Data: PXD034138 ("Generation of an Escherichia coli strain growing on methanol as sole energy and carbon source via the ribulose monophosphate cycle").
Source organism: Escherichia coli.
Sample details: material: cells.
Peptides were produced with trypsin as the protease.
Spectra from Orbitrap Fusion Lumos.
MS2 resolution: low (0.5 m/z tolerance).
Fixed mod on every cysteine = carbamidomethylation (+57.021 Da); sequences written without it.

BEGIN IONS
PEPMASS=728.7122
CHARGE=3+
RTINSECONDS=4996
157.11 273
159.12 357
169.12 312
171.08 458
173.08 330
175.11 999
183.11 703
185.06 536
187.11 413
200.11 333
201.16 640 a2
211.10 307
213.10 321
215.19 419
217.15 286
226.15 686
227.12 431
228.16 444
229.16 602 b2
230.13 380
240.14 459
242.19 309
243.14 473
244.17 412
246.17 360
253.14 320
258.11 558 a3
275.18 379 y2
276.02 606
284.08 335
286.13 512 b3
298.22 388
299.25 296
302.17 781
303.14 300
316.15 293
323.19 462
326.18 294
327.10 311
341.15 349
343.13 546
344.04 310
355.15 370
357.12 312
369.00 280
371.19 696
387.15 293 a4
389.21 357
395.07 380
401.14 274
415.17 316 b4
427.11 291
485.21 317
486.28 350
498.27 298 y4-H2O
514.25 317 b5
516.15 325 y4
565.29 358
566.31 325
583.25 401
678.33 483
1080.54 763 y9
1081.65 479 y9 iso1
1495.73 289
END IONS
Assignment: IDGEVCDLSDPPKLELQKK
Conf.: probable, 90%
Modifications: only the fixed ones | Molecular formula: C94H158N24O33S | Calculated monoisotopic mass: 2183.1144 Da | Share of listed intensity explained: 21% | Bond coverage: 7 of 18 | Source protein: UvrABC system protein A (uvrA, Q8X5U9) | Protein's organism: Escherichia coli | Order not shown by the fragments: I1-D2, C6-D10, P11-E15, L16-Q17